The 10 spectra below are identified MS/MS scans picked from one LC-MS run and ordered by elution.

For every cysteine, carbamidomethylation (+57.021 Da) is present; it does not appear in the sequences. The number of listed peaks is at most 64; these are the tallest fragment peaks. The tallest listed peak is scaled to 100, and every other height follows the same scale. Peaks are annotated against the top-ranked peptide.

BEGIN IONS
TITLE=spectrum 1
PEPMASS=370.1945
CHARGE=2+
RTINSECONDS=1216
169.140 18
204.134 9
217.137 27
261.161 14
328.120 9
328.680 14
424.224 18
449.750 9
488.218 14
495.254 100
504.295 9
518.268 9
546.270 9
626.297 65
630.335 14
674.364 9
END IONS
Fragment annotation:
204.134  y2 +GK
424.224  y4 +YG
495.254  y5 +A
626.297  y6 +M
217.137  a2
Possible peptides:
* LMAYGGK, 0.99
Modifications: none

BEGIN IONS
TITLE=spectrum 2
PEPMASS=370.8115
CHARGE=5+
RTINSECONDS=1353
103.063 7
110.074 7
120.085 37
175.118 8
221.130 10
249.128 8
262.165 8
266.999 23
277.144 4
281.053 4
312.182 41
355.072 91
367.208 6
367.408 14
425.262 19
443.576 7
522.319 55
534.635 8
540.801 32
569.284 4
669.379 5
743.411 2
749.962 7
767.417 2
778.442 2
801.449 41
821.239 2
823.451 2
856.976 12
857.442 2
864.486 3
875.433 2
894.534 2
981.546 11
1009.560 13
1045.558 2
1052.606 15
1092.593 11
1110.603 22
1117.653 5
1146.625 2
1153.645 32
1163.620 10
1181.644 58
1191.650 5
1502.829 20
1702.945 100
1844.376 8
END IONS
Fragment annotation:
175.118  y1 +R
312.182  y2 +H
425.262  y3 +L
522.319  y4 +P
767.417  y7 +SSA
864.486  y8 +P
1502.829  y13
801.449  y14^2 +V
534.635  y14^3
1702.945  y15 +T
249.128  b2 +FT
367.208  b6^2
443.576  b12^3
743.411  y13-17^2
221.130  a2
367.408  p-17^5
110.074  immonium H
Possible peptides:
* FTVTQRPRPSSAPLHR, 0.99
Modifications: none

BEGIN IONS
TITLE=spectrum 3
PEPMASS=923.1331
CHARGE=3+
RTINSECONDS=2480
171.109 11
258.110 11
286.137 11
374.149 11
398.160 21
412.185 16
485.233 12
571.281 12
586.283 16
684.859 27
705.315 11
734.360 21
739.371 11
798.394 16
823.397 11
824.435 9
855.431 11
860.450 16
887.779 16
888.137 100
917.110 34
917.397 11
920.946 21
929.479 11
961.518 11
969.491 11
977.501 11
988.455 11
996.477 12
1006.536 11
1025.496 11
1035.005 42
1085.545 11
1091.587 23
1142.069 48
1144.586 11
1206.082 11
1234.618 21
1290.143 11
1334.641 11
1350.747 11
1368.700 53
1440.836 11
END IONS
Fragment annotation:
1006.536  y8
1368.700  y12
684.859  y12^2
920.946  y16^2
977.501  y17^2 +L
1035.005  y18^2 +D
1142.069  y20^2 +TL
1206.082  y21^2 +Q
1234.618  y22^2 +G
1334.641  y24^2 +AE
485.233  b5
586.283  b6 +T
855.431  y15-17^2
1290.143  y23-18^2
917.110  p-18^3
258.110  internal AEG
374.149  internal NCV
Possible peptides:
* VAEGQTLDLNCVVPGHAHAQVTWHK, 0.90
Modifications: only the fixed ones

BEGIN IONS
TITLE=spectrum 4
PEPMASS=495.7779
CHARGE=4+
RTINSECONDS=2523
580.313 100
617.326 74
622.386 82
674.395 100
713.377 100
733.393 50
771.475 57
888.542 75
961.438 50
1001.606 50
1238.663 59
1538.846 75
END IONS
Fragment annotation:
674.395  y5
1001.606  y8 +LTL
1538.846  y13
580.313  y15^3 +AE
713.377  b7
Possible peptides:
* IQAEISAHELTLEELRK, 0.85
* something else, 0.15
Modifications: none

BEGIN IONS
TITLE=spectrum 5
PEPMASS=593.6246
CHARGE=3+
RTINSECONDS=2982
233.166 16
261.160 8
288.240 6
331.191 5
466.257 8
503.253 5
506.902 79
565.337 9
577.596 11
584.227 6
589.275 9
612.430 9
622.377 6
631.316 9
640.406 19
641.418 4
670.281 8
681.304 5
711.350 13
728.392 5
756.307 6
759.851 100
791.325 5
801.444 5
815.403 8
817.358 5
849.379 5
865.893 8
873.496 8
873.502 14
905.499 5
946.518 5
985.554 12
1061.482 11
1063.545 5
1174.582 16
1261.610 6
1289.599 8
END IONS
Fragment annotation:
565.337  y4
728.392  y5 +Y
1174.582  y9
1261.610  y10 +S
631.316  y10^2
759.851  y12^2 +PC
506.902  y12^3
261.160  b2 +FI
849.379  b7
233.166  a2
Possible peptides:
* FIPCSPFSDYVYKR, 0.90
Modifications: only the fixed ones

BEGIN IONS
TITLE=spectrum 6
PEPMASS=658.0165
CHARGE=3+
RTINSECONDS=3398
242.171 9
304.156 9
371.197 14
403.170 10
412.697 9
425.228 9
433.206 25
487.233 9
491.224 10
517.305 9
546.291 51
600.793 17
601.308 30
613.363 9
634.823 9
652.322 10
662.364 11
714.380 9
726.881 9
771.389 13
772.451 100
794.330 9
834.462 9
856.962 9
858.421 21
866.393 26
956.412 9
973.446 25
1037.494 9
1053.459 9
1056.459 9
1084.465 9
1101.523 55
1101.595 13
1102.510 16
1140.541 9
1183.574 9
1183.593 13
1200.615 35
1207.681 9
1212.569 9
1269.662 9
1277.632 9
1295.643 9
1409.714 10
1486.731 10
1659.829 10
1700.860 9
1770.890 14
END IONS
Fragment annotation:
304.156  y2 +ER
433.206  y3 +E
546.291  y4 +L
772.451  y6 +LL
771.389  b7
858.421  b8 +S
973.446  b9 +D
487.233  b9^2
1101.523  b10 +Q
600.793  b11^2 +V
956.412  b9-17
1084.465  b10-17
1183.574  b11-17
1295.643  b12-18
1409.714  b13-17
Possible peptides:
* GDRIESLSDQVLLLEER, 0.99
Modifications: none

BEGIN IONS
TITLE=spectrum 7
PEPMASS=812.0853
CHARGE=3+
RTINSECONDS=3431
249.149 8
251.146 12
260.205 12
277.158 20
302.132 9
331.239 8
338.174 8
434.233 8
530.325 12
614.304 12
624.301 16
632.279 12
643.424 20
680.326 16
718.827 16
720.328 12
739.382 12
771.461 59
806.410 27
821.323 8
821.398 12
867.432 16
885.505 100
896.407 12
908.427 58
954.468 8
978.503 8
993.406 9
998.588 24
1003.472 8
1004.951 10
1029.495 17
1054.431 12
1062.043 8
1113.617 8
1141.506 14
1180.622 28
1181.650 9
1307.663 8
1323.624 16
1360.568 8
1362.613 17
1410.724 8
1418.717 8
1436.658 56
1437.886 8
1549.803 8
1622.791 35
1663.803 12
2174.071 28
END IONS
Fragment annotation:
331.239  y3 +AIK
530.325  y5 +QA
643.424  y6 +L
771.461  y8 +GA
885.505  y9 +N
998.588  y10 +I
1113.617  y11 +D
277.158  b2 +IY
821.398  b6
908.427  b7 +S
1436.658  b13
718.827  b13^2
1663.803  b15 +IN
896.407  b17^2 +GA
806.410  p-17^3
Possible peptides:
* IYMYHLSPTGGTDINGALQAAIK, 0.90
Modifications: none

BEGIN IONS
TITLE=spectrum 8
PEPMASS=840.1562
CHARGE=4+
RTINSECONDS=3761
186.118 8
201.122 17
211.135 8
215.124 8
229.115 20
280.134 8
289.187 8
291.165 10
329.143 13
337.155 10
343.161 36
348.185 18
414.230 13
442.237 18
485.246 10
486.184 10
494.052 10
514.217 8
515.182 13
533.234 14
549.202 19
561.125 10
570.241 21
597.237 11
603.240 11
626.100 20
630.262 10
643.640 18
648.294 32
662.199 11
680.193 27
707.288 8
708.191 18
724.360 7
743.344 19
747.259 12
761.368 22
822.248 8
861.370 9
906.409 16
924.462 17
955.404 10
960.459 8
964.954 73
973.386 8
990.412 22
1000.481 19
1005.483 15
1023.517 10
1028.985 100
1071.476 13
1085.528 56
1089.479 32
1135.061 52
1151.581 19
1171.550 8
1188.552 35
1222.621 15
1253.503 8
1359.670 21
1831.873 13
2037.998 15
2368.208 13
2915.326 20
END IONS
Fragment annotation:
291.165  y3 +SGK
348.185  y4 +G
485.246  y5 +H
924.462  y8 +YIY
1023.517  y9 +V
1151.581  y11 +GA
1222.621  y12 +A
1359.670  y13 +H
1831.873  y17
964.954  y18^2 +P
643.640  y18^3
1000.481  y19^2 +A
1028.985  y20^2 +G
1085.528  y21^2 +I
1135.061  y22^2 +V
2368.208  y23 +V
229.115  b2 +DL
343.161  b3 +N
442.237  b4 +V
990.412  b9
1089.479  b10 +V
1188.552  b11 +V
743.344  b7-18
973.386  b9-17
1071.476  b10-18
201.122  a2
414.230  a4
329.143  internal NVD
570.241  internal PLEDD
Possible peptides:
* DLNVDGFNDVVIGAPLEDDHAGAVYIYHGSGK, 0.99
Modifications: none

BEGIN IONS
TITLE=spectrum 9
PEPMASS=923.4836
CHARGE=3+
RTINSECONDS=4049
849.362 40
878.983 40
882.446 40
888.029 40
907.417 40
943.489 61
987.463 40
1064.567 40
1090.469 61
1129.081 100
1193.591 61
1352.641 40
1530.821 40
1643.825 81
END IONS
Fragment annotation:
1643.825  y14
878.983  y15^2 +L
943.489  y16^2 +E
1064.567  y18^2 +EL
1129.081  y19^2 +E
1193.591  y20^2 +E
Possible peptides:
* VAVLEEELELSNQEALNLRDQLSR, 0.90
Modifications: none

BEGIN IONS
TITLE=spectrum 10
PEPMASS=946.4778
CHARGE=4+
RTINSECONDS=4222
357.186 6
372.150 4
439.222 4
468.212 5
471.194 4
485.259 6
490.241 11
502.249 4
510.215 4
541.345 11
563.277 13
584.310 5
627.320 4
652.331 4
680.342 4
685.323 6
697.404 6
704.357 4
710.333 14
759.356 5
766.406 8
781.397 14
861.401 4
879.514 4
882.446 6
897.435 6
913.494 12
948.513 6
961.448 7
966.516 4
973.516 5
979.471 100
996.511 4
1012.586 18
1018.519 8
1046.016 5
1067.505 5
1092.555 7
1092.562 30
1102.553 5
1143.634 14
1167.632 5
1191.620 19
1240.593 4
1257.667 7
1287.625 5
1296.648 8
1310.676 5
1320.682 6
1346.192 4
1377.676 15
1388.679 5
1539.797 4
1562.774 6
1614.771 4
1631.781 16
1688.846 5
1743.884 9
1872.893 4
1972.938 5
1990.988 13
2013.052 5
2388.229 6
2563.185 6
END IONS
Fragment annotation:
563.277  y5
710.333  y6 +F
979.471  y9 +PTA
490.241  y9^2
1092.555  y10 +L
1191.620  y11 +V
1320.682  y12 +E
1377.676  y13 +G
1562.774  y15 +GQ
541.345  b5
913.494  b9
1012.586  b10 +V
1143.634  b11 +M
1257.667  b12 +N
1388.679  b13 +M
1631.781  b15 +NE
1296.648  b24^2
1346.192  b25^2 +V
961.448  y9-18
652.331  y12-17^2
680.342  y13-18^2
1614.771  b15-17
1990.988  b18-18
1046.016  b19-17^2
1102.553  b20-17^2
2388.229  b22-18
1287.625  b24-18^2
372.150  internal GQGE
Possible peptides:
* LGTIRPSSTVMNMNEIYTVLGQGEVLPTAFEASEK, 0.90
Modifications: none

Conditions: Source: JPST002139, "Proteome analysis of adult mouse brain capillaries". The biological source of the sample is Mus musculus. Sample conditions: time: adult. Digestion: trypsin. These spectra were measured on TripleTOF 5600.